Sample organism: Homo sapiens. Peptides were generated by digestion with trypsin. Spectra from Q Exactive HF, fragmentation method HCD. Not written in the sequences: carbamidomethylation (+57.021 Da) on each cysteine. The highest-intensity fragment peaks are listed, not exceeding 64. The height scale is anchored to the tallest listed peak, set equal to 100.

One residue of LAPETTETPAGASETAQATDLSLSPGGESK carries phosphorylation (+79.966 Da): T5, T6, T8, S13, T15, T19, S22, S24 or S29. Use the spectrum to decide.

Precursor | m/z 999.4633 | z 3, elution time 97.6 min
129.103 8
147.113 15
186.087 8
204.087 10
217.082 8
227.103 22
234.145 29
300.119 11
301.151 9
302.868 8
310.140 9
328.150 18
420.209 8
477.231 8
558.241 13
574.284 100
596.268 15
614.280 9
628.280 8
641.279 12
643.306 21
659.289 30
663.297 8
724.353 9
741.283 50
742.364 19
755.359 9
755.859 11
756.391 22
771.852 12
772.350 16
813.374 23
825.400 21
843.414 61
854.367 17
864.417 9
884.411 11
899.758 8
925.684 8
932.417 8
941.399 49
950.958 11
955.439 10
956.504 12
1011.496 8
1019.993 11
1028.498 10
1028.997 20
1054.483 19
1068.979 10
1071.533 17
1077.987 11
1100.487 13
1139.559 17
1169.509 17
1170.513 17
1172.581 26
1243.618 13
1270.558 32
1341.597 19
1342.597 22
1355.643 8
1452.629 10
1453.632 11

The modified residue is S24: LAPETTETPAGASETAQATDLSLS(+79.97)PGGESK. Judged by y7 at 741.283 and y8 at 854.367, the fit is to S24 and not to S22. y7 at 741.283, y9 at 941.399 and y10 at 1054.483 will fit S24 but will not fit T19. What is seen for y2 at 234.145, y5 at 477.231 and y6 at 574.284 fits S24 and does not fit S29.

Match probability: 99%
Ion assignments: y6 = 574.284, b8 = 843.414, y7 = 741.283, y9 = 941.399, y12 = 1270.558, internal-PETTET = 659.289, y2 = 234.145, y12-H3PO4 = 1172.581, y8-H3PO4 = 756.391, internal-PE = 227.103, y13 13C = 1342.597, b8-H2O = 825.400, y7-H3PO4 = 643.306, y22-H3PO4^2 13C = 1028.997, y13 = 1341.597, b7 = 742.364, y10 = 1054.483, internal-PET = 328.150, y11 13C = 1170.513, y8 = 854.367, y11-H3PO4 = 1071.533, y11 = 1169.509, b12 = 1139.559, y1 = 147.113, y13-H3PO4 = 1243.618, internal-PETTE = 558.241, y10-H3PO4 = 956.504, y14-NH3 13C = 1453.632, y22-NH3^2 = 1068.979, y14-NH3 = 1452.629, y22-H3PO4^2 = 1028.498, internal-PET-H2O = 310.140, b7-H2O = 724.353, internal-TAQ = 301.151, y5 = 477.231, b10 = 1011.496, y4 = 420.209, internal-SE = 217.082, y1-H2O = 129.103, b14 = 1355.643